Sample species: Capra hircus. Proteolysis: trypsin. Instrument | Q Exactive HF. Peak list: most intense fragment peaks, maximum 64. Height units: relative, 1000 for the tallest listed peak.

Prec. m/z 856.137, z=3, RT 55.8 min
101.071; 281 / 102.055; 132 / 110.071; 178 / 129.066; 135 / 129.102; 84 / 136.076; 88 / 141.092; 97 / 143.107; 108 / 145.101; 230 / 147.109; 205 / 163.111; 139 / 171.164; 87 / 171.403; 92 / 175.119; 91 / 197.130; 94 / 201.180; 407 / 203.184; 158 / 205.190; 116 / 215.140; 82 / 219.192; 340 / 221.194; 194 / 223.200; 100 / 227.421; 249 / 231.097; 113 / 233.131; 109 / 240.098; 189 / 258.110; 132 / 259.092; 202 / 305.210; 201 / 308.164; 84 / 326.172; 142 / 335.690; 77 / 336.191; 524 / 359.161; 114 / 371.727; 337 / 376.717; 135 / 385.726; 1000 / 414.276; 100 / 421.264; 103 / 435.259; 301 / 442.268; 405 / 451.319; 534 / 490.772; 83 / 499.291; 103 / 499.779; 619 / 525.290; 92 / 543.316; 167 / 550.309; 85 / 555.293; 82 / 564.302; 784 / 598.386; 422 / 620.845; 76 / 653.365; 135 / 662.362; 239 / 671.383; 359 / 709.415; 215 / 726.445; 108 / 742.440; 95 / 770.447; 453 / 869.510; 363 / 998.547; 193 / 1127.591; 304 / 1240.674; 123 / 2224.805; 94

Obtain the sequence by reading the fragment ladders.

In neutral form, the 3+ precursor at m/z 856.137 has a mass of 2565.389 Da.

With water plus a proton (19.018) as the starting point, the y ladder from the C-terminus reads:
y1 451.319: +432.301 = K(+304.21)
y2 598.386: +147.067 = F
y3 726.445: +128.059 = Q
Beyond the last y ion, up to the whole peptide (MH+): 1839.95 = a gap, not read here

From the N-terminus, the b series, with one proton (1.007) as its origin:
b1 442.268: +441.261 = H with the terminal +304.21
b2 543.316: +101.048 = T
b3 671.383: +128.067 = Q
b4 770.447: +99.064 = V
b5 869.510: +99.063 = V
b6 998.547: +129.037 = E
b7 1127.591: +129.044 = E
b8 1240.674: +113.083 = L/I

Across the two ladders, b 1240.674 to the complement of y 726.445: 600.28 = a gap, not read here

So far the sequence reads [iTRAQ8plex]-HTQVVEEL[600.28 Da]QFK[iTRAQ8plex], with masses in place of the unread parts. Read L as L or I.

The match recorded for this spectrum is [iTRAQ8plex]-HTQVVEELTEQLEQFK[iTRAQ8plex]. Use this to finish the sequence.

600.28 = TEQLE (calculated 600.276)
Calculated mass 2565.390 Da; observed 2565.389 Da.

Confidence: firm, 99%
Fragment assignments:
ion	m/z
immonium Q	101.071
immonium E	102.055
immonium H	110.071
int LT-H2O	197.130
int LT	215.140
int TE	231.097
int EE	259.092
whole tag	305.210
b3++	336.191
b4-H2O++	376.717
b4++	385.726
a1+	414.276
b5++	435.259
b1+	442.268
y1+	451.319
b6-H2O++	490.772
b6++	499.779
b2+	543.316
b7-H2O++	555.293
b7++	564.302
y2+	598.386
b8++	620.845
b3-H2O+	653.365
b9-H2O++	662.362
b3+	671.383
y3-NH3+	709.415
y3+	726.445
b4+	770.447
b5+	869.510
b6+	998.547
b7+	1127.591
b8+	1240.674